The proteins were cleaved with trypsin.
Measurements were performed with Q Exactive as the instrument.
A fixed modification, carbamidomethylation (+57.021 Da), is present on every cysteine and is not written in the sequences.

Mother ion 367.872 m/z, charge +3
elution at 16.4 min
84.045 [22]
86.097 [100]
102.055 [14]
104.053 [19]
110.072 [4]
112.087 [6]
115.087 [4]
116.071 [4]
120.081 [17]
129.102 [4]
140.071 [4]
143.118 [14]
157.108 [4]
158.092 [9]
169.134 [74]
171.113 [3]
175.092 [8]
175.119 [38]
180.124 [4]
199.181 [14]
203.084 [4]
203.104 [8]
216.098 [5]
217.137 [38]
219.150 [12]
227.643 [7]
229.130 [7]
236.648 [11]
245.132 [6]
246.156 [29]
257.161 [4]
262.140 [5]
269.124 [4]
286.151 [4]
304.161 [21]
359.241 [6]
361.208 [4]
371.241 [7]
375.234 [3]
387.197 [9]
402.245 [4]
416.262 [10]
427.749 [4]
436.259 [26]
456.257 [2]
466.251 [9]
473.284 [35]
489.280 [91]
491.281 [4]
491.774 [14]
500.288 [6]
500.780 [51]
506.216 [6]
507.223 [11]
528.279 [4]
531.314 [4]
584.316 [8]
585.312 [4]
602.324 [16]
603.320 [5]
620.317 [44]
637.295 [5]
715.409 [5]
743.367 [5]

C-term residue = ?
That is arginine (R).

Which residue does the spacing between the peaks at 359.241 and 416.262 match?
A residue mass of 57.021, that of glycine (G), matches the observed gap of 57.021.

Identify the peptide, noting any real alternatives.
TERIEGGIAR 0.99

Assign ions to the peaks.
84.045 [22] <imm E-H2O>
86.097 [100] <imm L/I>
102.055 [14] <imm E>
104.053 [19] <?>
110.072 [4] <?>
112.087 [6] <imm R-NH3>
115.087 [4] <?>
116.071 [4] <?>
120.081 [17] <?>
129.102 [4] <?>
140.071 [4] <?>
143.118 [14] <int. GI-CO>
157.108 [4] <y1-H2O>
158.092 [9] <y1-NH3>
169.134 [74] <?>
171.113 [3] <int. GI>
175.092 [8] <?>
175.119 [38] <y1>
180.124 [4] <y3++>
199.181 [14] <?>
203.084 [4] <?>
203.104 [8] <a2>
216.098 [5] <?>
217.137 [38] <?>
219.150 [12] <?>
227.643 [7] <?>
229.130 [7] <y2-NH3>
236.648 [11] <?>
245.132 [6] <?>
246.156 [29] <y2>
257.161 [4] <?>
262.140 [5] <?>
269.124 [4] <?>
286.151 [4] <int. ER>
304.161 [21] <?>
359.241 [6] <y3>
361.208 [4] <?>
371.241 [7] <?>
375.234 [3] <?>
387.197 [9] <b3>
402.245 [4] <?>
416.262 [10] <y4>
427.749 [4] <y8-NH3++>
436.259 [26] <y8++>
456.257 [2] <y5-NH3>
466.251 [9] <?>
473.284 [35] <y5>
489.280 [91] <?>
491.281 [4] <?>
491.774 [14] <y9-H2O++>
500.288 [6] <b4>
500.780 [51] <y9++>
506.216 [6] <?>
507.223 [11] <?>
528.279 [4] <int. ERIE>
531.314 [4] <?>
584.316 [8] <y6-H2O>
585.312 [4] <?>
602.324 [16] <y6>
603.320 [5] <?>
620.317 [44] <?>
637.295 [5] <?>
715.409 [5] <y7>
743.367 [5] <b7>

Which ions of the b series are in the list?
b3, b4 and b7.

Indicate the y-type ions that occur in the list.
y1, y2, y3, y4, y5, y6, y7, y8 and y9.